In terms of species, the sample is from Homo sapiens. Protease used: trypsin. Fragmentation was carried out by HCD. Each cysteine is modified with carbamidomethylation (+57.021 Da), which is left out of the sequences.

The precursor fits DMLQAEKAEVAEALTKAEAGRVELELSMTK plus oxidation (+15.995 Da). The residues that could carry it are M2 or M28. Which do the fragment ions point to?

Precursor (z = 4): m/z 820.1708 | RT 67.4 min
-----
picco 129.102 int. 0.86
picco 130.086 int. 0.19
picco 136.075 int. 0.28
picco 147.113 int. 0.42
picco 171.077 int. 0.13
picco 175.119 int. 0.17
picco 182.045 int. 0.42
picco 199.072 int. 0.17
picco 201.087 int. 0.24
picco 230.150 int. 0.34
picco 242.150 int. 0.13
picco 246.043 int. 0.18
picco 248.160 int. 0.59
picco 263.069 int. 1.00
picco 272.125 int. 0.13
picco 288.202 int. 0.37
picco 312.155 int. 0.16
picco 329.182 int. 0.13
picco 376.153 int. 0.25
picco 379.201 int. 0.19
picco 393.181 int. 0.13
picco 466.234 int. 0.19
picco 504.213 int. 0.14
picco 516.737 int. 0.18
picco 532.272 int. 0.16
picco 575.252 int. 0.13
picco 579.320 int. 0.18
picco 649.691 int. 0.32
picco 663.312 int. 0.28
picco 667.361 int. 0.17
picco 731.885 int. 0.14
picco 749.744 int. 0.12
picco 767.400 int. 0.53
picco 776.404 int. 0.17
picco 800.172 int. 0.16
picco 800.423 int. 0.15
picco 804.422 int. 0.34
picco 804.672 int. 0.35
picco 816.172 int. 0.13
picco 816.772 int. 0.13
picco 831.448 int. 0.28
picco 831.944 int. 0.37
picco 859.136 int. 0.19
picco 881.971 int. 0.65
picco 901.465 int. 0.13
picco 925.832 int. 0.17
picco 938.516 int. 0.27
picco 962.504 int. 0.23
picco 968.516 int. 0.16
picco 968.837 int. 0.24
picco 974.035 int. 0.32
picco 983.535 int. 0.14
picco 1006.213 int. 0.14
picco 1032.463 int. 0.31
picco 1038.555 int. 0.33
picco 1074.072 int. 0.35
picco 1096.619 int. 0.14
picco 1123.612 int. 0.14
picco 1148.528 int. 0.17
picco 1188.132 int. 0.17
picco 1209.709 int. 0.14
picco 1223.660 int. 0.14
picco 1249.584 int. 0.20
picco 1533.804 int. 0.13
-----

Take b2 at 263.069, y14++ at 767.400 and y16++ at 881.971: this evidence fits M2 and not M28. M2 bears the modification, and the peptide is DM(+15.99)LQAEKAEVAEALTKAEAGRVELELSMTK.

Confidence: 0.99
Ion assignments: 147.113 y1 +K; 248.160 y2 +T; 379.201 y3 +M; 466.234 y4 +S; 579.320 y5 +L; 667.361 y12++; 731.885 y13++ +E; 1533.804 y14 +A; 767.400 y14++; 831.448 y15++ +K; 881.971 y16++ +T; 938.516 y17++ +L; 974.035 y18++ +A; 649.691 y18+++; 1038.555 y19++ +E; 1074.072 y20++ +A; 1123.612 y21++ +V; 1188.132 y22++ +E; 1223.660 y23++ +A; 263.069 b2 +DM(+15.99); 376.153 b3 +L; 504.213 b4 +Q; 575.252 b5 +A; 1032.463 b9; 516.737 b9++; 129.102 y1-H2O; 130.086 y1-NH3; 230.150 y2-H2O; 804.422 y7-NH3; 199.072 b2-CH4SO; 312.155 b3-CH4SO; 201.087 int. AE; 242.150 int. LQ; 272.125 int. AEA; 329.182 int. AEK; 831.944 y15++ iso1